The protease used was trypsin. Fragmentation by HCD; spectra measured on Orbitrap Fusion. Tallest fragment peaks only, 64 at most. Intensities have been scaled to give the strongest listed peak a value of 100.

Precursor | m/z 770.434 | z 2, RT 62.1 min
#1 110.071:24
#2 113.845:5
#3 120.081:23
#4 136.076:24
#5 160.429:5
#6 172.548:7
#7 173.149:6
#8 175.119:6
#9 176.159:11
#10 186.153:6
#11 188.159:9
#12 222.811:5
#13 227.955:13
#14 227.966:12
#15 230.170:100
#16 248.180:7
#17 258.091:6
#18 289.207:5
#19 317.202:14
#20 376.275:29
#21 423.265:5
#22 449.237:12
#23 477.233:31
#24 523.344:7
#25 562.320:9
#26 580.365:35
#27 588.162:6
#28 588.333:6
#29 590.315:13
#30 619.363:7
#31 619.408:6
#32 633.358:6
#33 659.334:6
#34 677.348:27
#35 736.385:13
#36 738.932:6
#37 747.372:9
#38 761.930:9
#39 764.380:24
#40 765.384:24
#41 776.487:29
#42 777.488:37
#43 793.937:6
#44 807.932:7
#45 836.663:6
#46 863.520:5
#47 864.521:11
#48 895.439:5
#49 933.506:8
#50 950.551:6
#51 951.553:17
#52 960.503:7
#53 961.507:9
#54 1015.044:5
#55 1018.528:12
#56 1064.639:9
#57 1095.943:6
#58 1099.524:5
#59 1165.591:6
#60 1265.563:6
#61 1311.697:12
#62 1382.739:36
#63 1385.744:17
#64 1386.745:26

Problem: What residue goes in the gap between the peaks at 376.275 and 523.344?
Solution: Observed 147.069, residue mass 147.068, matched to phenylalanine (F).

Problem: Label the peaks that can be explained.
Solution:
mz,ion
376.275,y1 +K[TMT6plex]
523.344,y2 +F
580.365,y3 +G
776.487,y5 +PV
863.520,y6 +S
950.551,y7 +S
317.202,b1 +[TMT6plex]-S
477.233,b2 +C[Carbamidomethyl]
590.315,b3 +L
677.348,b4 +S
764.380,b5 +S
960.503,b7 +PV
659.334,b4-H2O
289.207,a1
449.237,a2
562.320,a3
736.385,a5
120.081,imm. F
230.170,intact tag
765.384,b5 13C

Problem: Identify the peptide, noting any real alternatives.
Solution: [TMT6plex]-SC[Carbamidomethyl]LSSPVGFK[TMT6plex]
Est. probability: 99%

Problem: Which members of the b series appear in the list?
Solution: b1, b2, b3, b4, b5 and b7.